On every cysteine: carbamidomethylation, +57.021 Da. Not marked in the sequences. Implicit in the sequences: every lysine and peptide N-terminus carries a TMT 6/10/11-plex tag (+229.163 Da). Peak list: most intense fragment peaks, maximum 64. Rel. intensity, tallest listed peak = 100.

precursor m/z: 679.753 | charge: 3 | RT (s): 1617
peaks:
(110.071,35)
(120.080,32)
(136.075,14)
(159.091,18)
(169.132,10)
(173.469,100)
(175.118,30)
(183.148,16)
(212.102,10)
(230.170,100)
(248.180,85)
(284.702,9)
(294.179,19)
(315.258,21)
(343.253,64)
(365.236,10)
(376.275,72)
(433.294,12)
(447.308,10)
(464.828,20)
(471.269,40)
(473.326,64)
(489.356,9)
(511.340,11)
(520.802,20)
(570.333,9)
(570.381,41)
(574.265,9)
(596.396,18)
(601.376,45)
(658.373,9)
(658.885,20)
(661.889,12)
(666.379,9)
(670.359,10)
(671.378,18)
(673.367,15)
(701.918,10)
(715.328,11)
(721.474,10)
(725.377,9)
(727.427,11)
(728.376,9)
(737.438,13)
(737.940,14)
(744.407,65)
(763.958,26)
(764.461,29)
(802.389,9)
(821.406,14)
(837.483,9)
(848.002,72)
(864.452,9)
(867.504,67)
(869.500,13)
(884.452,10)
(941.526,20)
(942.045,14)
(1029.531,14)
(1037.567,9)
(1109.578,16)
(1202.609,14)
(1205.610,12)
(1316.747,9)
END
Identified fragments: 175.118 is y1, 464.828 is y6^2, 601.376 is y9^2, 658.885 is y10^2, 763.958 is y12^2, 848.002 is y14^2, 343.253 is b1, 511.340 is b3, 721.474 is b5, 315.258 is a1, 230.170 is whole tag, 764.461 is y12^2 M+1
Interpretation: LPAPIN(deam)GTDLAVLKR (toss-up)
Neutral mass: 2036.237 Da

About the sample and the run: Sample from Thermochaetoides thermophila. Mycelium ground in liquid nitrogen, phenol extraction, trypsin digestion, TMT-10plex labelling, high-pH reversed-phase fractionation; HILIC glycopeptide enrichment with PNGase F deglycosylation; nanoLC-MS/MS data-dependent acquisition on Orbitrap. Experimental condition: strain: CGMCC 3.17990; material: mycelium; medium: CCM medium; time: 3 days growth; temperature: 30, 50 and 55 °C mixed in one TMT set; fraction: 17. The peptides come from proteins digested with trypsin. The peptide ions were fragmented by HCD; the mass spectrometer was Q Exactive Plus.